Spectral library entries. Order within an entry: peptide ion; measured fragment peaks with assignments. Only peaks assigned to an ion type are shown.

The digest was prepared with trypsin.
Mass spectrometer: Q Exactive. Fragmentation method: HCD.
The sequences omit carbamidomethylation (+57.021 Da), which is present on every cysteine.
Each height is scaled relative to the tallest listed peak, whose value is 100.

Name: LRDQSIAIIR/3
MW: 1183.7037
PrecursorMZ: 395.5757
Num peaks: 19
84.045 9 imm(Q-NH3)
86.097 100 imm(L/I)
101.071 5 imm(Q)
157.134 8 int IA-CO
173.128 7 int SI-CO
175.119 27 y1
185.128 7 int IA
201.123 6 int SI
271.176 8 y2-NH3
288.203 19 y2
291.653 7 b5-H2O^2+
401.287 20 y3
472.324 78 y4
513.274 7 b4
572.314 11 a5
582.299 17 b5-H2O
600.309 34 b5
685.401 7 a6
713.392 5 b6
Conf.: confident, 99%